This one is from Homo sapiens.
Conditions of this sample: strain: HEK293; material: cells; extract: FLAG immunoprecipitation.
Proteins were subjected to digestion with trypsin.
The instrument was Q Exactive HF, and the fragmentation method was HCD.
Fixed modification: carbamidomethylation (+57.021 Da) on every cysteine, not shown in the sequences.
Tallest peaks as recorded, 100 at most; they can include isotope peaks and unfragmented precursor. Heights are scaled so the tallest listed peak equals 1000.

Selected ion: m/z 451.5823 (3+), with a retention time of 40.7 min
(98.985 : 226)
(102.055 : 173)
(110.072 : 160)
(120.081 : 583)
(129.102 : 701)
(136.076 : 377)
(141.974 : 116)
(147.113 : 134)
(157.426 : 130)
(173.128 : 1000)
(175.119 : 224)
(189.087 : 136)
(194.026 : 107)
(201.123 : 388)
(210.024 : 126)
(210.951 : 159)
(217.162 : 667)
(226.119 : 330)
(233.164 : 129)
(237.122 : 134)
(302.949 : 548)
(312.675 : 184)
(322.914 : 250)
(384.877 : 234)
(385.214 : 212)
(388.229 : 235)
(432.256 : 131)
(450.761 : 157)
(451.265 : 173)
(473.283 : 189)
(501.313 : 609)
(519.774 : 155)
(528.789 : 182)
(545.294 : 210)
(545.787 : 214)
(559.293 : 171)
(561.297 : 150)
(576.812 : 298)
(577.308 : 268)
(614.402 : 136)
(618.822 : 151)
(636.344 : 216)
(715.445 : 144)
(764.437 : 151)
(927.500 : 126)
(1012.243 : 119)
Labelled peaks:
m/z 136.076: Y immonium
m/z 173.128: a2
m/z 175.119: y1
m/z 201.123: b2
m/z 384.877: y10³⁺
m/z 385.214: y10³⁺ isotope
m/z 473.283: y5
m/z 519.774: y9-NH3²⁺
m/z 576.812: y10²⁺
m/z 636.344: y6
m/z 764.437: y7
m/z 927.500: y8
Peptide: TVPQYKYAAGVR (0.99)
PTMs: none; Chemical formula: C62H97N17O17; Monoisotopic mass: 1351.7248 Da; Precursor mass error: +0.2 ppm; Explained intensity: 31%; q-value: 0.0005; Protein match: Polyadenylate-binding protein 1 (PABPC1, P11940); Residues: 507-518; Neutral mass: 1351.725 Da; Residues the ladder does not order: T1-V2, P3-Q4, A8-V11